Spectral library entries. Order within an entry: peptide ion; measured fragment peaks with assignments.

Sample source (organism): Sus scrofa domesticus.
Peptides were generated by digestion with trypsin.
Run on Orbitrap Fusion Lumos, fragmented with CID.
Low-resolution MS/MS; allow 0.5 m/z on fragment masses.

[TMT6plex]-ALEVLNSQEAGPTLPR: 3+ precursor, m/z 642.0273
(1021.50 95)
(875.93 7)
(869.49 13) (b_6)
(841.35 5) (y_8 isotope)
(840.41 9) (y_8)
(827.27 60) (b_14++)
(818.55 100)
(817.77 69) (b_14-H2O++)
(810.07 8)
(774.55 5)
(770.56 23) (b_13++)
(761.95 8)
(761.16 9)
(756.57 9)
(755.41 13) (b_5)
(714.36 34)
(712.29 14) (y_7 isotope)
(711.21 29) (y_7)
(696.28 10)
(671.79 34) (b_11++)
(671.06 19)
(662.76 11)
(633.55 25)
(631.89 5)
(630.43 32)
(627.31 16)
(626.14 5)
(624.86 20)
(624.04 12)
(623.31 8) (y_6-NH3)
(622.36 8) (y_6-H2O)
(620.76 6)
(614.42 25)
(610.38 26)
(609.27 9)
(607.50 98) (b_9++)
(604.15 5)
(598.83 31)
(597.31 5)
(590.46 7)
(585.64 8)
(584.46 13) (y_5 isotope)
(583.34 37) (y_5)
(571.41 8)
(570.18 28)
(559.80 8)
(555.30 5)
(544.28 5)
(543.02 35) (b_8++ or b_3)
(534.21 16)
(530.19 5)
(529.12 8)
(528.05 8) (y_10++)
(515.80 6)
(511.26 7)
(478.88 13)
(473.16 6)
(416.20 5)
(385.22 13) (y_3)
(377.31 5)
(376.12 15)
(273.10 8)
(272.08 50) (y_2)
(263.08 30)
Reliability: 99%

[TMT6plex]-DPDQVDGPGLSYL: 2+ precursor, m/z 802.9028
(1449.70 10)
(1310.55 33) (b_11)
(1292.55 14) (b_11-H2O)
(1223.54 57) (b_10)
(1110.39 13) (b_9)
(1012.19 12)
(1007.28 10)
(959.32 11)
(956.40 33) (b_7)
(945.32 10)
(920.33 16) (y_9)
(899.28 33) (b_6)
(885.25 33)
(874.52 15)
(835.18 13)
(828.38 10)
(821.29 33) (y_8)
(793.87 25) (precursor-H2O++)
(790.99 22)
(789.91 16)
(788.15 13)
(786.88 25)
(785.49 11) (b_5 isotope)
(784.39 65) (b_5)
(782.00 24)
(781.19 15)
(779.77 15)
(778.65 14)
(777.63 12)
(776.16 15)
(774.40 15)
(771.39 12)
(763.95 10)
(761.86 12)
(737.95 10)
(737.06 12)
(728.28 95)
(724.14 10)
(720.43 11)
(719.29 33)
(717.50 13)
(712.92 12)
(706.39 36) (y_7)
(701.12 13)
(700.28 17)
(699.62 11)
(689.25 11) (y_7-H2O isotope)
(688.36 19) (y_7-H2O)
(685.39 27) (b_4)
(664.64 22)
(658.45 10)
(655.58 15)
(649.20 31) (y_6)
(646.72 29)
(618.71 11)
(612.28 100)
(608.04 18)
(603.20 20)
(555.72 14)
(501.63 10)
(477.14 11) (y_4-H2O)
(382.09 16) (y_3)
(376.25 14)
(295.13 13) (y_2)
Reliability: 99%

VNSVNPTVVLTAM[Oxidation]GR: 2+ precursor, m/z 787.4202
(1418.59 6)
(1415.59 7)
(1360.61 6) (y_13)
(1328.63 6)
(1273.63 6) (y_12)
(1174.69 86) (y_11)
(1060.48 100) (y_10)
(1042.48 8) (y_10-H2O)
(1023.40 8) (b_10)
(1006.54 6)
(1005.45 9) (b_10-H2O)
(996.68 8)
(995.41 14)
(994.41 10)
(966.08 7)
(963.34 6) (y_9)
(958.52 8)
(893.52 6)
(892.33 9) (b_9-H2O)
(862.41 9) (y_8)
(811.38 8) (b_8)
(794.48 9)
(778.79 11)
(777.87 15)
(776.14 8)
(774.21 10)
(772.60 6)
(771.09 7)
(770.16 16)
(769.37 17)
(767.11 6)
(766.13 19)
(764.94 14)
(763.40 96) (y_7)
(761.00 9)
(759.37 8)
(755.42 13)
(754.51 6)
(749.31 6)
(747.50 6)
(746.43 8) (y_7-NH3)
(743.29 12)
(738.25 7)
(734.37 7)
(732.95 7)
(716.76 7)
(699.89 6)
(695.36 5) (b_7-NH3)
(680.66 10)
(676.28 7)
(671.89 10)
(664.25 28) (y_6)
(587.77 6) (y_11++)
(580.30 10)
(579.14 11)
(551.12 28) (y_5)
(514.20 11) (b_5)
(497.04 12) (b_5-NH3)
(496.05 5) (b_5-H2O)
(450.00 5) (y_4)
(382.41 11) (y_7++)
(301.09 8) (b_3)
(283.12 7) (b_3-H2O)
(230.05 6)
Reliability: 99%

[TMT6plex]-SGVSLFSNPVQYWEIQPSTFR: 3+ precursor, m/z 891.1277
(1695.90 4)
(1510.53 5)
(1509.60 8) (b_12 isotope)
(1508.57 10) (b_12)
(1455.25 7)
(1405.72 5)
(1346.63 8) (b_11 isotope)
(1345.58 9) (b_11)
(1327.60 4) (b_11-H2O)
(1264.47 5)
(1218.57 6) (b_10 isotope)
(1217.52 7) (b_10)
(1180.26 4)
(1164.49 6) (y_9 isotope)
(1163.51 7) (y_9)
(1149.33 4)
(1062.65 6)
(1045.48 8)
(1044.50 15)
(1033.18 21) (b_16++)
(1023.63 4)
(1022.50 24) (b_8 isotope)
(1021.47 33) (b_8)
(1020.47 5)
(1007.65 5)
(1004.52 5) (b_8-NH3)
(990.45 6)
(979.43 6)
(978.33 9) (y_8 isotope)
(977.38 14) (y_8)
(969.64 56)
(968.92 33) (b_15++)
(964.26 6)
(963.22 6)
(961.16 4)
(960.40 4)
(943.38 4)
(916.17 4)
(913.44 4)
(912.67 55) (b_14++)
(908.39 6)
(907.38 5) (b_7)
(904.12 6)
(873.53 9)
(864.36 6)
(851.62 5)
(848.49 53)
(844.81 4)
(834.10 6)
(826.23 10) (y_13++)
(820.35 8) (b_6)
(804.18 6)
(803.12 9)
(755.65 13)
(754.85 46) (b_12++)
(736.38 11) (y_6 isotope)
(735.30 42) (y_6)
(673.31 14) (b_5 or b_11++)
(609.57 10)
(608.34 30) (y_5 isotope)
(607.26 100) (y_5)
(592.29 5)
(560.20 4) (b_4)
(473.16 5) (b_3)
Reliability: 99%